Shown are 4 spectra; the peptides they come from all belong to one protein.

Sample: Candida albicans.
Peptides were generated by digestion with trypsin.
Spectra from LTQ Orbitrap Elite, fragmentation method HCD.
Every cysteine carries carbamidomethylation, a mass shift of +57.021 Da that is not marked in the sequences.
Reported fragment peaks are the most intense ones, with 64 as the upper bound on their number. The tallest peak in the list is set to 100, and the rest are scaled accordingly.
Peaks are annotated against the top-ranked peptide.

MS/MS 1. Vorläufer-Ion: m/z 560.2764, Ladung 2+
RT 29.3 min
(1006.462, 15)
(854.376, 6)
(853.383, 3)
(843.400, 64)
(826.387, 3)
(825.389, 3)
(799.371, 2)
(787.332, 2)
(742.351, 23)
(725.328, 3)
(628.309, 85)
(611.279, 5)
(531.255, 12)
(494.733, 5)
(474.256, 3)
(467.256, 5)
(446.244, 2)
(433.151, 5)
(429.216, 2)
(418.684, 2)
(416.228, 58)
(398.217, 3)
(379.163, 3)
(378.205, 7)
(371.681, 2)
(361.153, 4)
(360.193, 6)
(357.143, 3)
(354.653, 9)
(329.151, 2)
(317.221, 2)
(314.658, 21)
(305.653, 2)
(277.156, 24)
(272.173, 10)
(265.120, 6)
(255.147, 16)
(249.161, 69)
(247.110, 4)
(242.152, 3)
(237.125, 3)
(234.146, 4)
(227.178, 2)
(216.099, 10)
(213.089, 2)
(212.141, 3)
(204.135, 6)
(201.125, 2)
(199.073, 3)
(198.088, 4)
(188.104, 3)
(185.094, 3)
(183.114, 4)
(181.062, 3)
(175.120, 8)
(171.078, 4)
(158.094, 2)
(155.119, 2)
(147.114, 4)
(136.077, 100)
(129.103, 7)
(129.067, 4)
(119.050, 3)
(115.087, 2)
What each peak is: 175.120 -> y1, 272.173 -> y2, 416.228 -> y4, 531.255 -> y5, 628.309 -> y6, 314.658 -> y6(2+), 742.351 -> y7, 371.681 -> y7(2+), 843.400 -> y8, 1006.462 -> y9, 277.156 -> b2, 378.205 -> b3, 158.094 -> y1-NH3, 255.147 -> y2-NH3, 398.217 -> y4-H2O, 611.279 -> y6-NH3, 305.653 -> y6-H2O(2+), 725.328 -> y7-NH3, 825.389 -> y8-H2O, 494.733 -> y9-H2O(2+), 360.193 -> b3-H2O, 249.161 -> a2, 185.094 -> internal SP, 188.104 -> internal TN-CO, 198.088 -> internal TN-H2O, 213.089 -> internal PD, 216.099 -> internal TN, 237.125 -> internal YT-CO, 247.110 -> internal YT-H2O, 265.120 -> internal YT, 357.143 -> internal PDGS, 361.153 -> internal YTN-H2O, 379.163 -> internal YTN, 136.077 -> immonium Y
Rank 1: IYTNPDGSPR [99%]

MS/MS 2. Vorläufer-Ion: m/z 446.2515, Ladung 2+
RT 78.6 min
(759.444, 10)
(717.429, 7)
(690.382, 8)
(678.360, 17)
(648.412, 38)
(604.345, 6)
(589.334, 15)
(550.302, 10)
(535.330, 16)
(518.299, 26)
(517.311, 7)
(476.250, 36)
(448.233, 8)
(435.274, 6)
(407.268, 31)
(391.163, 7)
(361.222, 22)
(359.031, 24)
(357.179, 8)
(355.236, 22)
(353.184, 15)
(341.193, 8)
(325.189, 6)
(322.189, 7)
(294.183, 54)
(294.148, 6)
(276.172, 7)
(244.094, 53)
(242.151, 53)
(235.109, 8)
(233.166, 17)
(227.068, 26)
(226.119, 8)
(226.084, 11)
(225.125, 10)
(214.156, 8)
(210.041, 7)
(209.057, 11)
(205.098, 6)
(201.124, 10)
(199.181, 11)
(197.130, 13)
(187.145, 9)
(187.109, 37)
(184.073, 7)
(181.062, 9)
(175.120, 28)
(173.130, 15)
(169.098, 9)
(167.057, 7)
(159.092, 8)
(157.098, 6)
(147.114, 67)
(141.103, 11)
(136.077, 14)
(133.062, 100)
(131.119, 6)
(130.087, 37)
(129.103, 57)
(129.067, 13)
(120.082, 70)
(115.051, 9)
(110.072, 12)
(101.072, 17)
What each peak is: 147.114 -> y1, 294.183 -> y2, 407.268 -> y3, 535.330 -> y4, 648.412 -> y5, 244.094 -> b2, 357.179 -> b3, 129.103 -> y1-H2O, 130.087 -> y1-NH3, 276.172 -> y2-H2O, 518.299 -> y4-NH3, 759.444 -> y6-NH3, 226.084 -> b2-H2O, 227.068 -> b2-NH3, 355.236 -> internal LQL, 101.072 -> immonium Q, 120.082 -> immonium F
Rank 1: DQLQLFK [98%]

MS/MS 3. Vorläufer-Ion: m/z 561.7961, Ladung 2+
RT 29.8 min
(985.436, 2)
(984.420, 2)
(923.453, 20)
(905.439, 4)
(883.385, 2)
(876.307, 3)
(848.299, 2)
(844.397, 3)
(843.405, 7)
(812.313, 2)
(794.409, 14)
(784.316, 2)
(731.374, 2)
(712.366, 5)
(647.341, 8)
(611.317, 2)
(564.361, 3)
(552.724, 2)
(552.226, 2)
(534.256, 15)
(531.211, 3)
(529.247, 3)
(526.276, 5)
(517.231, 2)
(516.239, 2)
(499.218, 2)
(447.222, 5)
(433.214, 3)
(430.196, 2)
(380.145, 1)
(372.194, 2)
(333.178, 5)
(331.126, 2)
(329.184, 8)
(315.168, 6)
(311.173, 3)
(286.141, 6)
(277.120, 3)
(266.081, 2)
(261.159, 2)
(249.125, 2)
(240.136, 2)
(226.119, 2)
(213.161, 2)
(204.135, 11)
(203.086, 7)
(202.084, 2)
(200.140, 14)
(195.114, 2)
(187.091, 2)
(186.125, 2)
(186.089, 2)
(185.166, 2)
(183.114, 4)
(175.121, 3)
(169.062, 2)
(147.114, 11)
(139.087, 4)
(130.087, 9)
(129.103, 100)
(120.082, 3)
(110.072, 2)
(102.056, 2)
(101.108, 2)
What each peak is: 147.114 -> y1, 204.135 -> y2, 333.178 -> y3, 447.222 -> y4, 534.256 -> y5, 647.341 -> y6, 794.409 -> y7, 923.453 -> y8, 526.276 -> y9(2+), 200.140 -> b2, 329.184 -> b3, 129.103 -> y1-H2O, 130.087 -> y1-NH3, 186.125 -> y2-H2O, 315.168 -> y3-H2O, 430.196 -> y4-NH3, 516.239 -> y5-H2O, 517.231 -> y5-NH3, 905.439 -> y8-H2O, 183.114 -> b2-NH3, 311.173 -> b3-H2O, 202.084 -> internal SN, 249.125 -> internal EF-CO, 261.159 -> internal FL, 277.120 -> internal EF, 331.126 -> internal SNE, 101.108 -> immonium K, 102.056 -> immonium E, 120.082 -> immonium F
Rank 1: AKEFLSNEGK [99%]

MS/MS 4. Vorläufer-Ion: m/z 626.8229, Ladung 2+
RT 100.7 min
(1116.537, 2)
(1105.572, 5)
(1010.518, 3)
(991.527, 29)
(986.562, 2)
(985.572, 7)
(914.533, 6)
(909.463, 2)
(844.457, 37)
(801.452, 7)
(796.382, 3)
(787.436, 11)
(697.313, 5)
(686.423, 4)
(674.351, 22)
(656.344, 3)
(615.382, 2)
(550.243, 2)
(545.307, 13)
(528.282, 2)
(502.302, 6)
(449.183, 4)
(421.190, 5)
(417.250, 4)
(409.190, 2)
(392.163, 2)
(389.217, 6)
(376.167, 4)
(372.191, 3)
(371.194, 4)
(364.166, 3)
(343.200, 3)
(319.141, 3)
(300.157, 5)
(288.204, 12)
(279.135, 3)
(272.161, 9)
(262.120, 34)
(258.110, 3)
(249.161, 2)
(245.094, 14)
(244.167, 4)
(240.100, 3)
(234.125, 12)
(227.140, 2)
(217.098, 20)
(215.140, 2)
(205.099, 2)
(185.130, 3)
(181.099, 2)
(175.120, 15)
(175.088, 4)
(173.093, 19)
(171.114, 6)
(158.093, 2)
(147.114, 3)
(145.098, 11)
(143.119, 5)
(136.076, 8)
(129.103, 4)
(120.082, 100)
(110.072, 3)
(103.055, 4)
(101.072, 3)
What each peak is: 175.120 -> y1, 288.204 -> y2, 417.250 -> y3, 545.307 -> y4, 674.351 -> y5, 787.436 -> y6, 844.457 -> y7, 991.527 -> y8, 1105.572 -> y9, 262.120 -> b2, 409.190 -> b3, 158.093 -> y1-NH3, 528.282 -> y4-NH3, 656.344 -> y5-H2O, 245.094 -> b2-NH3, 392.163 -> b3-NH3, 449.183 -> b4-NH3, 234.125 -> a2, 143.119 -> internal GL-CO, 171.114 -> internal GL, 205.099 -> internal FG, 240.100 -> internal EQ-H2O, 258.110 -> internal EQ, 300.157 -> internal GLE, 319.141 -> internal NFG, 371.194 -> internal LEQ, 101.072 -> immonium Q, 120.082 -> immonium F
Rank 1: FNFGLEQEIR [99%]

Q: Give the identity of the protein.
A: Uncharacterized protein (CAALFM_C202310WA, A0A1D8PGJ9).

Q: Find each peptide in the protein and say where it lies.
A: FNFGLEQEIR (20-29), IYTNPDGSPR (41-50), DQLQLFK (85-91), AKEFLSNEGK (193-202).

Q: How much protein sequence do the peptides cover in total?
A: They account for 37 of the protein's 248 residues (15%).